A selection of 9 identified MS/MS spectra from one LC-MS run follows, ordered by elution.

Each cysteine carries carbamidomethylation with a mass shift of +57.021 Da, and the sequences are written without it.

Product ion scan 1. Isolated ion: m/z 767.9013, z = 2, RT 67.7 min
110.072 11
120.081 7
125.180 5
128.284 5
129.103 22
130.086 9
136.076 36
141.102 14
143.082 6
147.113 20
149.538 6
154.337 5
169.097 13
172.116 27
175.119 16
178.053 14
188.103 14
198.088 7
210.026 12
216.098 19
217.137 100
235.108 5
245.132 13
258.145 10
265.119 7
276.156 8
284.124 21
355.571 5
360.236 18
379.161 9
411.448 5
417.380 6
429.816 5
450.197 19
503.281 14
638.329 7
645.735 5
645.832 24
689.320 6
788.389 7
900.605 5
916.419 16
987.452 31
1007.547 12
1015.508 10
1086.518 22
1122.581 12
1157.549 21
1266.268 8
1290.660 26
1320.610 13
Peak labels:
* 147.113 = y1
* 276.156 = y2
* 503.281 = y5
* 1007.547 = y9
* 1122.581 = y10
* 1290.660 = y12
* 645.832 = y12++
* 245.132 = b2
* 129.103 = y1-H2O
* 130.086 = y1-NH3
* 258.145 = y2-H2O
* 916.419 = b8-NH3
* 1015.508 = b9-NH3
* 217.137 = a2
* 141.102 = PA-CO internal
* 169.097 = PA internal
* 284.124 = PAD internal
* 689.320 = PADYNK internal
* 136.076 = imm(Y)
Call: MIPADYNKVGAVEK - 90%
Probable second peptide in the scan: NTYAVAYDYDGKR/2 at m/z 768.36, with y1 175.119, b2 216.098, y3 360.236, b3 379.161, b4 450.197, y5 638.329, y8 987.452, y9 1086.518, y10 1157.549

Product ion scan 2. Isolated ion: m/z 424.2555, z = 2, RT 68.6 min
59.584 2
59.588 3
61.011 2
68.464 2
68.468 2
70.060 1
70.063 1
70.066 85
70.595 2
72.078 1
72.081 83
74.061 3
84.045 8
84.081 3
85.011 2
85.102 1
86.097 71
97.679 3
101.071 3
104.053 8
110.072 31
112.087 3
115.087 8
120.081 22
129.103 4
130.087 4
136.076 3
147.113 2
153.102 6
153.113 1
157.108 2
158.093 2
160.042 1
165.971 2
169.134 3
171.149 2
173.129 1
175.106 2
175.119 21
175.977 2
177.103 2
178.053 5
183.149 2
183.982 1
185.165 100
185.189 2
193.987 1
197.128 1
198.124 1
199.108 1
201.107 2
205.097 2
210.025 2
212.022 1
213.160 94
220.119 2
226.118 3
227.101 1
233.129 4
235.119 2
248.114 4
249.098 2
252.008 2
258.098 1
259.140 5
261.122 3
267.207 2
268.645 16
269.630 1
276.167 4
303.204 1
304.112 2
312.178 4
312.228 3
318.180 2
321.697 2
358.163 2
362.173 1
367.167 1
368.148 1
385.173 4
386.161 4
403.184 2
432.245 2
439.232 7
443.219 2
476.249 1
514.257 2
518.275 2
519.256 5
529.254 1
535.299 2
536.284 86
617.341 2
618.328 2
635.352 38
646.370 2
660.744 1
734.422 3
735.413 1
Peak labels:
* 175.119 = y1
* 276.167 = y2
* 439.232 = y3
* 536.284 = y4
* 268.645 = y4++
* 635.352 = y5
* 318.180 = y5++
* 734.422 = y6
* 213.160 = b2
* 312.228 = b3
* 157.108 = y1-H2O
* 158.093 = y1-NH3
* 259.140 = y2-NH3
* 518.275 = y4-H2O
* 519.256 = y4-NH3
* 617.341 = y5-H2O
* 618.328 = y5-NH3
* 185.165 = a2
* 169.134 = VP-CO internal
* 197.128 = VP internal
* 233.129 = PY-CO internal
* 261.122 = PY internal
* 362.173 = PYT internal
* 70.066 = imm(P)
* 72.081 = imm(V)
* 74.061 = imm(T)
* 86.097 = imm(L/I)
* 112.087 = imm(R-NH3)
* 136.076 = imm(Y)
Call: LVVPYTR - 99%

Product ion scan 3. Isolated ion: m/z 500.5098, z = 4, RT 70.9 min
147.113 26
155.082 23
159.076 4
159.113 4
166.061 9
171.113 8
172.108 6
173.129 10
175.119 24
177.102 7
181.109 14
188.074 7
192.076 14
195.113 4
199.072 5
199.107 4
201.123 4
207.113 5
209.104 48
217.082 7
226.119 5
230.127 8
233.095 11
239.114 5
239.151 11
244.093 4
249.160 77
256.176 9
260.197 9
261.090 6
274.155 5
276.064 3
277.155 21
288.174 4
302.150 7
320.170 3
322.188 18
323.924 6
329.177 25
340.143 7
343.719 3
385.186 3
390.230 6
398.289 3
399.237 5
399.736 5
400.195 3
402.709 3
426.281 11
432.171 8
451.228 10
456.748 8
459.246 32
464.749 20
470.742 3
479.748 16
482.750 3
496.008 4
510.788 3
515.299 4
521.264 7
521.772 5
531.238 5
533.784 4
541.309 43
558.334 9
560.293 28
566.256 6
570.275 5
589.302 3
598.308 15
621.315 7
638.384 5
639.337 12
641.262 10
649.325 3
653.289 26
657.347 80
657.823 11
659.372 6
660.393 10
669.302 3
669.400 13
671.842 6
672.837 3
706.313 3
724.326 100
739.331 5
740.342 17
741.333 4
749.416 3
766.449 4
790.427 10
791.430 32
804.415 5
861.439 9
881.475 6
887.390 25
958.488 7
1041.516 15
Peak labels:
* 175.119 = y1
* 322.188 = y2
* 459.246 = y3
* 230.127 = y3++
* 560.293 = y4
* 657.347 = y5
* 329.177 = y5++
* 804.415 = y6
* 402.709 = y6++
* 861.439 = y7
* 958.488 = y8
* 479.748 = y8++
* 320.170 = y8+++
* 256.176 = b2
* 426.281 = b4
* 541.309 = b5
* 669.400 = b6
* 399.237 = b7++
* 456.748 = b8++
* 521.264 = b9++
* 598.308 = b11++
* 671.842 = b12++
* 639.337 = y5-H2O
* 470.742 = y8-H2O++
* 239.151 = b2-NH3
* 390.230 = b7-H2O++
* 589.302 = b11-H2O++
* 398.289 = a4
* 496.008 = parent-H2O++++
* 302.150 = PGF internal
* 399.736 = b7++ isotope
Call: VRVADKQDEPGFPTHFR - 99%

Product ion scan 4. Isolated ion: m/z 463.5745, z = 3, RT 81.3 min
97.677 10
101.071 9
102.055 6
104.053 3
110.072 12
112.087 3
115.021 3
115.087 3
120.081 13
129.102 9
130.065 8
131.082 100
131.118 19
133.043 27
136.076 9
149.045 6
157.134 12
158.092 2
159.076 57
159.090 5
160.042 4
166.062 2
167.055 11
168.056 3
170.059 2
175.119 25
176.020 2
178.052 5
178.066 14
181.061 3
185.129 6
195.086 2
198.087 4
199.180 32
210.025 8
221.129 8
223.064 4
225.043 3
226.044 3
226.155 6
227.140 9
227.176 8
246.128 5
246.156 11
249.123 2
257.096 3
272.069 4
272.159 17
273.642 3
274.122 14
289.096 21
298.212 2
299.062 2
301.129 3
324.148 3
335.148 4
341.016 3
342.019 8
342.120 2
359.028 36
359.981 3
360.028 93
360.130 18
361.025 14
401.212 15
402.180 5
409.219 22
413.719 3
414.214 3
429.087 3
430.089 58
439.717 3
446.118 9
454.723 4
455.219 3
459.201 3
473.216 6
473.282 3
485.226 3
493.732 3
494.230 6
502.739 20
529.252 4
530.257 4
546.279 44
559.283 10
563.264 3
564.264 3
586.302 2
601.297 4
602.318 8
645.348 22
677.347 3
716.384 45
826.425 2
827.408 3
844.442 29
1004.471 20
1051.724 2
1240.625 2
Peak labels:
* 175.119 = y1
* 246.156 = y2
* 409.219 = y3
* 546.279 = y4
* 273.642 = y4++
* 645.348 = y5
* 716.384 = y6
* 844.442 = y7
* 1004.471 = y8
* 502.739 = y8++
* 559.283 = y9++
* 159.076 = b2
* 272.159 = b3
* 158.092 = y1-NH3
* 529.252 = y4-NH3
* 827.408 = y7-NH3
* 414.214 = y7-NH3++
* 494.230 = y8-NH3++
* 131.082 = a2
* 157.134 = AL-CO internal
* 185.129 = AL internal
* 199.180 = LL-CO internal
* 227.176 = LL internal
* 246.128 = LC-CO internal
* 274.122 = LC internal
* 289.096 = CQ internal
* 298.212 = ALL internal
* 301.129 = HY internal
* 360.130 = CQA internal
* 402.180 = LCQ internal
* 459.201 = CQAV internal
* 473.216 = LCQA internal
* 101.071 = imm(Q)
* 110.072 = imm(H)
* 112.087 = imm(R-NH3)
* 133.043 = imm(C(cam))
* 136.076 = imm(Y)
Call: SALLCQAVHYAR - 99%

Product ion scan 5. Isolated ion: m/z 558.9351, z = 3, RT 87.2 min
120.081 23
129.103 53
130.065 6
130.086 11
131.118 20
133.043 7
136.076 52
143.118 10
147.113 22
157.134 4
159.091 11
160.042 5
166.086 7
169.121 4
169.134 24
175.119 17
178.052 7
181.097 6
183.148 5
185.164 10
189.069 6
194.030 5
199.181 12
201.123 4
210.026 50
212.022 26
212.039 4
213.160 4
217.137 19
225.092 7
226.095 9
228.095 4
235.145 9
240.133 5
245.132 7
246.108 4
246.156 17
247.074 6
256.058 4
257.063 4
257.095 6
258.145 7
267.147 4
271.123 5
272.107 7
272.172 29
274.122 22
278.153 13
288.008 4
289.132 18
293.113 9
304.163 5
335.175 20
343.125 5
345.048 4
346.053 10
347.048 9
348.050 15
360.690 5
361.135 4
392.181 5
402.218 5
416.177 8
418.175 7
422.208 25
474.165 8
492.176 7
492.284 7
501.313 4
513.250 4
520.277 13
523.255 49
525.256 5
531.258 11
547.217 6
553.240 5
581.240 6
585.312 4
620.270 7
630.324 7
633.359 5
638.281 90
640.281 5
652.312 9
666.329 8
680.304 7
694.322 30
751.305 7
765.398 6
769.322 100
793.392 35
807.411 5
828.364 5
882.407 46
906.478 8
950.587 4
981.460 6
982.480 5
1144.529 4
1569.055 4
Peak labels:
* 147.113 = y1
* 278.153 = y2
* 335.175 = y3
* 422.208 = y4
* 523.255 = y5
* 638.281 = y6
* 769.322 = y7
* 882.407 = y8
* 1144.529 = y10
* 274.122 = b2
* 402.218 = b3
* 531.258 = b4
* 694.322 = b5
* 793.392 = b6
* 906.478 = b7
* 129.103 = y1-H2O
* 130.086 = y1-NH3
* 620.270 = y6-H2O
* 751.305 = y7-H2O
* 513.250 = b4-H2O
* 666.329 = a5
* 765.398 = a6
* 185.164 = VL-CO internal
* 189.069 = GM internal
* 213.160 = VL internal
* 217.137 = LM-CO internal
* 240.133 = KE-H2O internal
* 245.132 = LM internal
* 246.108 = TSG internal
* 247.074 = MD internal
* 258.145 = KE internal
* 289.132 = CK internal
* 293.113 = EY internal
* 361.135 = DTSG internal
* 392.181 = EYV internal
* 418.175 = CKE internal
* 520.277 = KEYV internal
* 581.240 = CKEY internal
* 133.043 = imm(C(cam))
* 136.076 = imm(Y)
Call: LCKEYVLMDTSGMK - 99%

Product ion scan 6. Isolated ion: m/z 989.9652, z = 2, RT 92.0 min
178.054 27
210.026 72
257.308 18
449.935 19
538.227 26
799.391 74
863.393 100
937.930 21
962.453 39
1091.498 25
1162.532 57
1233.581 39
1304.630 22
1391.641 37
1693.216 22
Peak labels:
* 538.227 = y4
* 863.393 = y7
* 962.453 = y8
* 1091.498 = y9
* 1162.532 = y10
* 1233.581 = y11
* 1304.630 = y12
* 1391.641 = y13
* 799.391 = y7-CH4SO
Call: MLNTGASAAAEVPLDEM[+15.9949]SR - 90%

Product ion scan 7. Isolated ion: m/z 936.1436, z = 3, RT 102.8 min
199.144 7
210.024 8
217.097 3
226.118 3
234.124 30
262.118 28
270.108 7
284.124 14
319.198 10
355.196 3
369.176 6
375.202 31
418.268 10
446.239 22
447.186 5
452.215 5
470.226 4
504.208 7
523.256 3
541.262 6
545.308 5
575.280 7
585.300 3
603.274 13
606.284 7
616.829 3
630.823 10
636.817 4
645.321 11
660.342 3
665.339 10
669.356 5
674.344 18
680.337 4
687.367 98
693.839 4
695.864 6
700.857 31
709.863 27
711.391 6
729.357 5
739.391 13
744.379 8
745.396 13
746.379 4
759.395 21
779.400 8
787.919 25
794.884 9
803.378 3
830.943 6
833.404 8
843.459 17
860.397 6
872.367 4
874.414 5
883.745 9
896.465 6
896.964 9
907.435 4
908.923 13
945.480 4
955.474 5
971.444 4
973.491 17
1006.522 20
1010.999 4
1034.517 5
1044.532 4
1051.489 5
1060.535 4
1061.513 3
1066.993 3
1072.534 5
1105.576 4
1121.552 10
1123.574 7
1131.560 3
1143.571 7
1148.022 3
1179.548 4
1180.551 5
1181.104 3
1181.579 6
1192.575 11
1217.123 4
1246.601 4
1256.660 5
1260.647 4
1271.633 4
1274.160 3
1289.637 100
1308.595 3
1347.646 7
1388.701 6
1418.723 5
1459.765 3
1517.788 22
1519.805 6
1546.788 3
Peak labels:
* 319.198 = y3
* 418.268 = y4
* 687.367 = y7
* 843.459 = y9
* 1006.522 = y10
* 1121.552 = y11
* 1192.575 = y12
* 1289.637 = y13
* 645.321 = y13++
* 1388.701 = y14
* 1546.788 = y16
* 1034.517 = y21++
* 1131.560 = y23++
* 1181.104 = y24++
* 262.118 = b2
* 375.202 = b3
* 446.239 = b4
* 545.308 = b5
* 739.391 = b7
* 1260.647 = b12
* 630.823 = b12++
* 674.344 = b13++
* 1418.723 = b14
* 709.863 = b14++
* 1517.788 = b15
* 759.395 = b15++
* 1010.999 = b20++
* 1060.535 = b21++
* 669.356 = y7-H2O
* 1271.633 = y13-H2O
* 636.817 = y13-NH3++
* 585.300 = b6-NH3
* 1105.576 = b11-H2O
* 665.339 = b13-H2O++
* 700.857 = b14-H2O++
* 973.491 = b19-H2O++
* 234.124 = a2
* 711.391 = a7
* 270.108 = PGD internal
* 284.124 = PAD internal
* 355.196 = SAVP internal
* 369.176 = VPGD internal
* 447.186 = PADY internal
* 470.226 = PGDVT internal
* 504.208 = PADYG internal
* 541.262 = PGDVTA internal
* 603.274 = PADYGV internal
Call: NFLAVGHPVSTHSAVPADYGVPGDVTAK - 99%
Probable second peptide in the scan: FPKAQAYLTRPSASAAMPGAAGSSLEGAGSYGGAQQQR/4 at m/z 935.71, with y7 744.379, y8 907.435, y10 1051.489, y12 1179.548, y13 1308.595

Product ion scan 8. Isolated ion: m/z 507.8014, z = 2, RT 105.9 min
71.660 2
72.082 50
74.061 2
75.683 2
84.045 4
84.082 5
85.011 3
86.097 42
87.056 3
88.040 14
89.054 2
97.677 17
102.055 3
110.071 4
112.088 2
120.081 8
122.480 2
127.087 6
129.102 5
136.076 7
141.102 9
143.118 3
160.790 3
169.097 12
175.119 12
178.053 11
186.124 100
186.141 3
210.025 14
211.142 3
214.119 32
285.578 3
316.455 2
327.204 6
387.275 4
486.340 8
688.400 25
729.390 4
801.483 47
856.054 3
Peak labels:
* 175.119 = y1
* 387.275 = y3
* 486.340 = y4
* 688.400 = y6
* 801.483 = y7
* 214.119 = b2
* 327.204 = b3
* 87.056 = a1
* 186.124 = a2
* 72.082 = imm(V)
* 86.097 = imm(L/I)
* 88.040 = imm(D)
* 112.088 = imm(R-NH3)
Call: NVLSDVLVR - 99%

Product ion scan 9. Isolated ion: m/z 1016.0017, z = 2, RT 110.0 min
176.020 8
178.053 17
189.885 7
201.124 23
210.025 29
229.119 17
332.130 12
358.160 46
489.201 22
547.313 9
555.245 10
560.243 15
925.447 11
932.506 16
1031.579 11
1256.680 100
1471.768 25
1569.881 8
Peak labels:
* 932.506 = y9
* 1031.579 = y10
* 1256.680 = y12
* 1471.768 = y14
* 229.119 = b2
* 358.160 = b3
* 489.201 = b4
* 560.243 = b5
* 201.124 = a2
* 332.130 = EMA internal
Call: DIEMASQPQVADVMAAAKR - 90%

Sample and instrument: Organisms in this study: Leishmania tarentolae and Trypanosoma cruzi cruzi. Digestion enzyme: trypsin. The fragmentation method was HCD, and the measurements were made on Q Exactive.